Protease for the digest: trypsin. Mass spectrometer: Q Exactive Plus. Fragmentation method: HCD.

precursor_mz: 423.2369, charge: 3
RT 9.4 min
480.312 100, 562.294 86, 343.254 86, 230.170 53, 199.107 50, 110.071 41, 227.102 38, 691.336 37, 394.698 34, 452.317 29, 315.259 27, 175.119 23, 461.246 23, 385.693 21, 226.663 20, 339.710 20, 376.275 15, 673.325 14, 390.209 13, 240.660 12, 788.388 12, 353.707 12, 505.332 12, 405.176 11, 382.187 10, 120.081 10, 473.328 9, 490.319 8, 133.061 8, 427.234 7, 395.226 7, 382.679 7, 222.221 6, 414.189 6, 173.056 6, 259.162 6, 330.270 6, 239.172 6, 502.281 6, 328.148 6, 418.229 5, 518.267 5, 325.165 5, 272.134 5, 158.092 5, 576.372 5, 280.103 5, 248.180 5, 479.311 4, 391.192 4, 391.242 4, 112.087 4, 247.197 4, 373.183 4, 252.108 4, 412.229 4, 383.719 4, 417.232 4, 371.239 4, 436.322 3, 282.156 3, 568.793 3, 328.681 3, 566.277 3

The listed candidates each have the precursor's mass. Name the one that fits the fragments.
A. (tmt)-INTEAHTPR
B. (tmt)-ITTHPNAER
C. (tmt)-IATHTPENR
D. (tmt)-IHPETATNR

D, sequence (tmt)-IHPETATNR.

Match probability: 99%
Annotation: H immonium (110.071), R-NH3 immonium (112.087), y1-NH3 (158.092), y1 (175.119), internal PE-CO (199.107), internal PE (227.102), cleaved tag (230.170), b2++ (240.660), y2-NH3 (272.134), a1 (315.259), internal PET (328.148), b1 (343.254), b4++ (353.707), y3-NH3 (373.183), y7-H2O++ (385.693), y3 (390.209), y7++ (394.698), b5-H2O++ (395.226), precursor-H2O+++ (417.232), a2 (452.317), y4 (461.246), b2 (480.312), y5 (562.294), y6-H2O (673.325), y6 (691.336), y7 (788.388)